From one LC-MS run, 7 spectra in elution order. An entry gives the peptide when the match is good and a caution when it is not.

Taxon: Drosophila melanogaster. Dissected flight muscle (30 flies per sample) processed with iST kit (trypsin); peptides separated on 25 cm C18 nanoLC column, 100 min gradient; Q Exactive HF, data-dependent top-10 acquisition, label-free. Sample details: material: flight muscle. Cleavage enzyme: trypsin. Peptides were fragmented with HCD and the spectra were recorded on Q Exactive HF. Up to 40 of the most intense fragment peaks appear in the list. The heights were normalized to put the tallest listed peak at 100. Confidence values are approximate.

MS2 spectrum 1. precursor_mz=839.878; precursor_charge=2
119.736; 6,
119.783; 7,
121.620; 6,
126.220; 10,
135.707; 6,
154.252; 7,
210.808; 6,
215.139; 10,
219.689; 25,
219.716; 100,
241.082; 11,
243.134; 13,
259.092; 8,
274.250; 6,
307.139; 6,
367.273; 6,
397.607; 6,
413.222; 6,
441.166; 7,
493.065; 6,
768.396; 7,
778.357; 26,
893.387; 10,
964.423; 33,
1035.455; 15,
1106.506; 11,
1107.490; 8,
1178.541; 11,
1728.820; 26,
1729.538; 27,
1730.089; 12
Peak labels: 964.423 [y9]; 778.357 [y7]; 1035.455 [y10]; 243.134 [b2]; 1106.506 [y11]; 893.387 [y8]; 215.139 [a2]
Hits:
1. IEEEAAAADGTDDDKK via the M+1 peak (fairly high)
Mods: none
Explained intensity: 27%
Backbone bonds with an ion: 6 of 15
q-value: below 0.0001
Protein's organism: Drosophila melanogaster
Observed mass: 1677.741 Da (M+1 peak)

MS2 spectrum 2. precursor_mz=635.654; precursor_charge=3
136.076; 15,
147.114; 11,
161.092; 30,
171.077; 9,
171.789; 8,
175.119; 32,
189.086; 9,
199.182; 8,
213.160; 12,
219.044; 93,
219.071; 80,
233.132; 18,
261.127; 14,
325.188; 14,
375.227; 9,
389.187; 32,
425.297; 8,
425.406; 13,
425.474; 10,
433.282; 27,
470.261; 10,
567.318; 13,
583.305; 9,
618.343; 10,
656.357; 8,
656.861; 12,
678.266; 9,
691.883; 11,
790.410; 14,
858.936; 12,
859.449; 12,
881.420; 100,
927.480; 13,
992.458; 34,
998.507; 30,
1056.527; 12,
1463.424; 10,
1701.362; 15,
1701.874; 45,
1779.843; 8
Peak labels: 998.507 [y8]; 161.092 [a2]; 433.282 [y3]; 136.076 [immonium Y]; 790.410 [y6]; 927.480 [y7]; 858.936 [y15 2+]; 656.861 [y11 2+ iso1]; 691.883 [y12 2+]; 147.114 [y1]; 189.086 [b2]; 678.266 [b7-NH3]; 171.077 [b2-H2O]; 656.357 [y11 2+]
Hits:
1. TSGNYATVIAHNQDTK[+57.0215]K (medium)
Observed mass: 1903.940 Da

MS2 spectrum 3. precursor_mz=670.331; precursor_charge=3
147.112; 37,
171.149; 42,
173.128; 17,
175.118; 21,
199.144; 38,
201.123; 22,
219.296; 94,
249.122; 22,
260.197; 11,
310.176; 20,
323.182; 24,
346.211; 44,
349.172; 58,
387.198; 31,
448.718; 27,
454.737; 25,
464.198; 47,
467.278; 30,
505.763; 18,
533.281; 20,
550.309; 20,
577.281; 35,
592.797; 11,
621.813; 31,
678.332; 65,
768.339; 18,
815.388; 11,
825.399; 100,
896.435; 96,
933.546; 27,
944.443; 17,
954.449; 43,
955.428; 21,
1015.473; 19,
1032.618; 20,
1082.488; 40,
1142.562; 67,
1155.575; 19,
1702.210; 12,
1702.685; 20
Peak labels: 825.399 [y7]; 678.332 [y6]; 349.172 [y3]; 464.198 [y4]; 954.449 [y8]; 147.112 [y1]; 577.281 [y5]; 454.737 [b7 2+]; 550.309 [b4]; 533.281 [b4-NH3]; 592.797 [b9 2+]
Hits:
1. LNHK[+57.0215]PFNFEFTIDSDK (low)
2. LNH[+57.0215]KPFNFEFTIDSDK (very low)
Observed mass: 2007.971 Da

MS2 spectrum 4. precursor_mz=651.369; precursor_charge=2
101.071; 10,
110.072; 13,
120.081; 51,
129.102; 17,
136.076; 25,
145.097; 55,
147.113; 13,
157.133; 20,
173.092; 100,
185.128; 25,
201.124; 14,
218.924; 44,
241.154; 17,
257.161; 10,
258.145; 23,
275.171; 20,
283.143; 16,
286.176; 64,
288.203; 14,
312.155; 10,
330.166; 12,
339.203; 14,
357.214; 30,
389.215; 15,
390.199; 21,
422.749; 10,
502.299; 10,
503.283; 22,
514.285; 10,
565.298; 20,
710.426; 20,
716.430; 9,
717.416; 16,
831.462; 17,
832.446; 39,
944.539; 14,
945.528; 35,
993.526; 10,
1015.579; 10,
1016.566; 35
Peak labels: 173.092 [b2]; 286.176 [b3]; 145.097 [a2]; 832.446 [y7]; 1016.566 [y9]; 945.528 [y8]; 357.214 [b4]; 185.128 [AL internal]; 258.145 [y2-NH3]; 503.283 [y4]; 390.199 [y3]; 157.133 [AL-CO internal]; 275.171 [y2]; 129.102 [y1-H2O]; 717.416 [y6]; 339.203 [b4-H2O]; 147.113 [y1]; 330.166 [IDT internal]; 101.071 [immonium Q]; 312.155 [IDT-H2O internal]; 257.161 [y2-H2O]
Hits:
1. TALAIDTIIN[+0.9840]QK (fairly high)
Mods: deamidation on N10
Explained intensity: 64%
Backbone bonds with an ion: 9 of 11
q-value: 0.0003
Protein's organism: Drosophila melanogaster
Observed mass: 1300.723 Da

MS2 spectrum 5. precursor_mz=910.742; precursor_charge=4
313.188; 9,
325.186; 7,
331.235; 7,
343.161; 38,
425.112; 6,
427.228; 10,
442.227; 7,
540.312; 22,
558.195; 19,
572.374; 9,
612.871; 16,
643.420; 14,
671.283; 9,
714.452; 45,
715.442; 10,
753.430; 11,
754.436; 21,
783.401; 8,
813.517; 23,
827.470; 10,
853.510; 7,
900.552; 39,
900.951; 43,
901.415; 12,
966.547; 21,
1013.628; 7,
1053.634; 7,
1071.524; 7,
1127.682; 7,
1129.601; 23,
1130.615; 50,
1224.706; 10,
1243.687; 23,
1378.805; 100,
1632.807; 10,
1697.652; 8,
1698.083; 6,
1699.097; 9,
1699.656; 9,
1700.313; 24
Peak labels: 714.452 [y7]; 900.552 [y9]; 813.517 [y8]; 540.312 [b5]; 612.871 [y12 2+]; 643.420 [y6]; 427.228 [b4]; 572.374 [y5]; 313.188 [b3]; 783.401 [b7]; 1013.628 [y10]; 1127.682 [y11]; 331.235 [y3]; 325.186 [PNL internal]
Hits:
1. ALQNLQDPATIEALLEHAQTGEAPNLSVAALQALK via the M+1 peak (fairly high)
Mods: none
Explained intensity: 31%
Backbone bonds with an ion: 13 of 34
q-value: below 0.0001
Protein's organism: Drosophila melanogaster
Observed mass: 3638.939 Da (M+1 peak)

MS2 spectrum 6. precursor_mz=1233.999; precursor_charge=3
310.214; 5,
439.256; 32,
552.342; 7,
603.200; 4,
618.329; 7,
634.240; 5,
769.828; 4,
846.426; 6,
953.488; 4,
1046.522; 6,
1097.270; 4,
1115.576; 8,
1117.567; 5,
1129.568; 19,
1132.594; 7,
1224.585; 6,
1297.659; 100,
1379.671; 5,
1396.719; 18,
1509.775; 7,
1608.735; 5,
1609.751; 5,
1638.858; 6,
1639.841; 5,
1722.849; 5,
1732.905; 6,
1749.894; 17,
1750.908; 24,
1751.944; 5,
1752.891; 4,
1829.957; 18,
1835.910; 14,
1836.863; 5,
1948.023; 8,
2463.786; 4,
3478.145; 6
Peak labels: 1297.659 [y12]; 439.256 [PLVE internal]; 1750.908 [b15 iso1]; 1129.568 [y10]; 1829.957 [b16-NH3]; 1396.719 [y13]; 1749.894 [b15]; 1948.023 [y18]; 1115.576 [b10-NH3]; 552.342 [PLVEI internal]; 618.329 [PPYFI internal]; 1132.594 [b10]; 1638.858 [y15]; 846.426 [y8]; 1732.905 [b15-NH3]; 1379.671 [y13-NH3]; 310.214 [PLV internal]; 1752.891 [b32-H2O 2+]
Hits:
1. QQMLVAHPLNPPYFIPLVEIVPAPWTSPSAVER via the M+3 peak (low)
Observed mass: 3698.975 Da (M+3 peak)

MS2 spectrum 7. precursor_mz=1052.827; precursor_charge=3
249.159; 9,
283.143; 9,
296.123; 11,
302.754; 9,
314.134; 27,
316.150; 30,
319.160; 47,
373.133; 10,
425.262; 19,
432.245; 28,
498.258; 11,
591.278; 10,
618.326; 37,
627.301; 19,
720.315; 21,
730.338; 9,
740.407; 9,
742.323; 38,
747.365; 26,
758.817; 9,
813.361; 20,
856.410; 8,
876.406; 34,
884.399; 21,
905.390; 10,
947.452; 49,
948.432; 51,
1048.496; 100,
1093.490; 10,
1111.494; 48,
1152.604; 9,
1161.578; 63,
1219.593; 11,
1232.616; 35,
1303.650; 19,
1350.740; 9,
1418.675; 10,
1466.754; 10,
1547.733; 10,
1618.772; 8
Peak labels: 1048.496 [y9]; 1161.578 [y10]; 948.432 [b8]; 947.452 [y8]; 1111.494 [b9]; 319.160 [y3]; 618.326 [y5]; 1232.616 [y11]; 876.406 [y7]; 316.150 [b3]; 432.245 [y4]; 314.134 [PDT internal]; 747.365 [y6]; 720.315 [b6]; 627.301 [PDTLAE internal]; 1303.650 [y12]; 296.123 [PDT-H2O internal]; 498.258 [PDTLA internal]; 373.133 [QED internal]; 1093.490 [b9-H2O]; 591.278 [b5]; 1418.675 [y13]; 1547.733 [y14]; 730.338 [y6-NH3]; 1618.772 [y15]
Hits:
1. SDLFQEDLYPDTLAEDAAITAEEWIDGK via the M+1 peak (high)
Mods: none
Explained intensity: 78%
Backbone bonds with an ion: 18 of 27
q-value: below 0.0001
Protein's organism: Drosophila melanogaster
Observed mass: 3155.459 Da (M+1 peak)